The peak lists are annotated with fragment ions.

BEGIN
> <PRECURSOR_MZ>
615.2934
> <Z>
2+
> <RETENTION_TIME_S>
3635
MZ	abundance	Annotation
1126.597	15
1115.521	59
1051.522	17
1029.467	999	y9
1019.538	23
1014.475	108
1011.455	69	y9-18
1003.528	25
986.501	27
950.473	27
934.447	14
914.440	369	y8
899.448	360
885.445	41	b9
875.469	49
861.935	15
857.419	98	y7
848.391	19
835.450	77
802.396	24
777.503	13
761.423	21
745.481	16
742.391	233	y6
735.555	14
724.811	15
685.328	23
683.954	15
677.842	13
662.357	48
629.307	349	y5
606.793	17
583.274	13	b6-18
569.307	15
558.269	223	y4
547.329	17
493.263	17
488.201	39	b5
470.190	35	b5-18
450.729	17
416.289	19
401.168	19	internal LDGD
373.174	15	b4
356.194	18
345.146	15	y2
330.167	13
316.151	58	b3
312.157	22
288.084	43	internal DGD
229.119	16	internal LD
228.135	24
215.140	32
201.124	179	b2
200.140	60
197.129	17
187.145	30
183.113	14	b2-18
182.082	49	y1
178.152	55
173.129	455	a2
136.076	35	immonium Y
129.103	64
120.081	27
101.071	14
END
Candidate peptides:
#1 SLDGDLAGRYY (secure)
Elemental formula: C54H80N14O19 | Mass error: -0.1 ppm | Explained intensity: 69% | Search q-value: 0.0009 | Neutral mass: 1228.572 Da
Likely co-fragmented peptide: NLQNVDMKIGV [z=2] - 228.135 = b2, 356.194 = b3, 416.289 = y4, 547.329 = y5, 569.307 = b5, 662.357 = y6, 761.423 = y7, 875.469 = y8, 1003.528 = y9

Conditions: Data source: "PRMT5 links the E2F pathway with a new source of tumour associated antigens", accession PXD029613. Organism: Homo sapiens. Immunopeptidomics of HLA class I peptides from HCT116 colon cancer cells treated with the PRMT5 inhibitor T1-44 or DMSO vehicle. The aim is to find retained-intron-derived peptides presented on MHC class I after PRMT5 inhibition. Conditions of this sample: strain: HCT116; material: colon cancer cells. Keep in mind that nobody digested this sample with a protease before measuring it. Acquired on Orbitrap Fusion Lumos.